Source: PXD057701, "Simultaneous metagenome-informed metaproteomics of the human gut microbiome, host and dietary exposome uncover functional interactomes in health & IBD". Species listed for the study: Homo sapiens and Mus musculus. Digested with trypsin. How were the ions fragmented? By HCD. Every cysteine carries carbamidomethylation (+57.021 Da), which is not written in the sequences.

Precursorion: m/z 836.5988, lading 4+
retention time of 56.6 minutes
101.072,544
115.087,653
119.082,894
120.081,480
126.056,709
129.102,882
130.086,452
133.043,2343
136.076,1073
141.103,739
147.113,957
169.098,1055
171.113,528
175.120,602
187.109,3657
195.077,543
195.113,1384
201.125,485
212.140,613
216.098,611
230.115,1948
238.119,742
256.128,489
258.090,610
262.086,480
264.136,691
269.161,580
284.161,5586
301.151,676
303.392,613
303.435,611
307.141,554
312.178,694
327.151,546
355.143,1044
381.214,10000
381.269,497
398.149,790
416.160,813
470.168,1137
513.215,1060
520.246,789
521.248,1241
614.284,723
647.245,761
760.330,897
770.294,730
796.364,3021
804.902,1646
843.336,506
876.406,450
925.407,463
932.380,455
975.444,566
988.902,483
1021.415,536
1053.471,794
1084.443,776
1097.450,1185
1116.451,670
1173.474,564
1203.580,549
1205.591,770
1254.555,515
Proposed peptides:
- TQAGCEITCPDNSHYELCGPPCPASCPPPA (90%)
Mods: only the fixed ones
Chemical formula: C137H207N39O49S5
Precursor error: +4.6 ppm
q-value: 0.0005
Protein match: Mucin-2 (Fcgbp, E9Q9C6)
Location: 1522-1551
Observed mass: 3342.366 Da
Termini: one end was not made by the enzyme
Fragment ions: 101.072 (imm Q), 133.043 (imm C(cam)), 136.076 (imm Y), 169.098 (y2-H2O), 187.109 (y2), 195.113 (int(PP)), 230.115 (b2), 238.119 (int(PAS-H2O)), 256.128 (int(PAS)), 258.090 (int(CP)), 262.086 (int(TC)), 284.161 (y3), 301.151 (b3), 355.143 (int(PPC)), 381.214 (y4), 416.160 (int(CPAS)), 513.215 (int(PCPAS)), 647.245 (b6), 760.330 (b7), 796.364 (y8), 932.380 (b16 2+), 988.902 (b17 2+), 1021.415 (b9), 1097.450 (b19 2+)